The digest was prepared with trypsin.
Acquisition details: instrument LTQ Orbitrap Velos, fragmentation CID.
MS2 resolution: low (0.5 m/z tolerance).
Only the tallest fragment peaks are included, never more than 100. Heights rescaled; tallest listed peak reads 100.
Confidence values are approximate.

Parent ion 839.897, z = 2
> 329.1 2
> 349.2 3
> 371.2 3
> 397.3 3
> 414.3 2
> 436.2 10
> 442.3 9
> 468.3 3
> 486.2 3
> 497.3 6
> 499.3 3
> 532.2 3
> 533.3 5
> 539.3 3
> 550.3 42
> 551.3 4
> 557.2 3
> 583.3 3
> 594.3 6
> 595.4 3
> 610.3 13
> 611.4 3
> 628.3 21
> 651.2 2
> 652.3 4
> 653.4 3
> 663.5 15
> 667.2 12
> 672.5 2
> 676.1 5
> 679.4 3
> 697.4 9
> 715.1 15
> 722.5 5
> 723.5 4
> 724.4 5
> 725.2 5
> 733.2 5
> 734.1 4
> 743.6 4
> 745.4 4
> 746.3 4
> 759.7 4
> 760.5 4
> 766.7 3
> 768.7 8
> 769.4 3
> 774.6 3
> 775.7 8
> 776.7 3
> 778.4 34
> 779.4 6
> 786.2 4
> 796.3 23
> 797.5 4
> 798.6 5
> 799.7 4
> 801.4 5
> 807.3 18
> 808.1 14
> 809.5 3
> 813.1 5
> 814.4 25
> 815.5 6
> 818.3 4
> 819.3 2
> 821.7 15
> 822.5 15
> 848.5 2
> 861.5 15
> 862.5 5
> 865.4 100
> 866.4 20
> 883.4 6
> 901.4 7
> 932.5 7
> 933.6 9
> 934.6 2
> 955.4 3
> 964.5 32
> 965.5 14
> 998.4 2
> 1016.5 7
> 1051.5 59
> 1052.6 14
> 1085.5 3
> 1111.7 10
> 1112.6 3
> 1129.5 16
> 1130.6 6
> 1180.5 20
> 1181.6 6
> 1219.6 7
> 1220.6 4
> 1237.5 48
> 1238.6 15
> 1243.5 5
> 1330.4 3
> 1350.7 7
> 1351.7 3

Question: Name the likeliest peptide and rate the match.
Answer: AAADLGESVSDINSSSR (0.99)

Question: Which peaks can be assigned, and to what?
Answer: 329.1: b4 | 349.2: y3 | 414.3: a5 | 436.2: y4 | 442.3: b5 | 499.3: b6 | 532.2: y5-H2O | 533.3: y5-NH3 | 550.3: y5 | 551.3: y5 M+1 | 610.3: b7-H2O | 611.4: b7-H2O M+1 | 628.3: b7 | 663.5: y6 | 697.4: b8-H2O | 778.4: y7 | 779.4: y7 M+1 | 796.3: b9-H2O | 814.4: b9 | 815.5: b9 M+1 | 865.4: y8 | 866.4: y8 M+1 | 883.4: b10-H2O | 901.4: b10 | 964.5: y9 | 965.5: y9 M+1 | 998.4: b11-H2O | 1016.5: b11 | 1051.5: y10 | 1052.6: y10 M+1 | 1111.7: b12-H2O | 1112.6: b12-H2O M+1 | 1129.5: b12 | 1130.6: b12 M+1 | 1180.5: y11 | 1181.6: y11 M+1 | 1219.6: y12-H2O | 1220.6: y12-H2O M+1 | 1237.5: y12 | 1238.6: y12 M+1 | 1243.5: b13 | 1350.7: y13 | 1351.7: y13 M+1